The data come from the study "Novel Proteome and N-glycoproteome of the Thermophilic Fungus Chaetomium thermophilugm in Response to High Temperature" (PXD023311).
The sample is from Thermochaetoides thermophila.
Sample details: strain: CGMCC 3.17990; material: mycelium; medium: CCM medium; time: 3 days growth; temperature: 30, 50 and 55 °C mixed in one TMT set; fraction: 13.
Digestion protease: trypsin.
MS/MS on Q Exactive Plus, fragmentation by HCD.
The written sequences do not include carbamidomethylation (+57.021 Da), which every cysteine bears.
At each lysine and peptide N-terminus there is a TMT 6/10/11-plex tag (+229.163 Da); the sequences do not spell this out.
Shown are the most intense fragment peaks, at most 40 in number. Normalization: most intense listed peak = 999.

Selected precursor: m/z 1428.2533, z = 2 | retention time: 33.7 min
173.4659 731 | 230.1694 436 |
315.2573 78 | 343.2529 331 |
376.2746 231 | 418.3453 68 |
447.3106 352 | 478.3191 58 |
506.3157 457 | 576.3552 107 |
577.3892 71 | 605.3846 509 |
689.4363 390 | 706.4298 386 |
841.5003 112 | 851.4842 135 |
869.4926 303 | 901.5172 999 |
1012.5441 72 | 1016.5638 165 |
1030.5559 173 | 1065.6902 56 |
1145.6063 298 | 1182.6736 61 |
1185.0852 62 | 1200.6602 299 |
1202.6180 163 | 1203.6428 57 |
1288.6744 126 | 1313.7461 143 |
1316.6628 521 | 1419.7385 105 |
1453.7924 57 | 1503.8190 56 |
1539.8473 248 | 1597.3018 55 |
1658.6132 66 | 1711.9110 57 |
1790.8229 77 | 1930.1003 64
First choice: LYVTYFEGNPELGLEPDLEAK [0.99]
Mods: only the fixed ones | Explained intensity: 83% | Backbone bonds with an ion: 17 of 20 | Protein match: Alanine--tRNA ligase (ALA1, G0SF58) | Protein positions: 280-300 | Order not fixed by the main ion series: P10-E11, G13-L14, P16-D17
Ions assigned: [(230.17, "intact tag"), (315.26, "a1"), (343.25, "b1"), (376.27, "y1"), (447.31, "y2"), (478.32, "a2"), (506.32, "b2"), (576.36, "y3"), (577.39, "a3"), (605.38, "b3"), (689.44, "y4"), (706.43, "b4"), (841.50, "a5"), (851.48, "b5-H2O"), (869.49, "b5"), (901.52, "y6"), (1012.54, "y7-H2O"), (1016.56, "b6"), (1030.56, "y7"), (1145.61, "b7"), (1200.66, "y9"), (1202.62, "b8"), (1288.67, "a9"), (1313.75, "y10"), (1316.66, "b9"), (1419.74, "precursor-NH3++"), (1539.85, "y12")]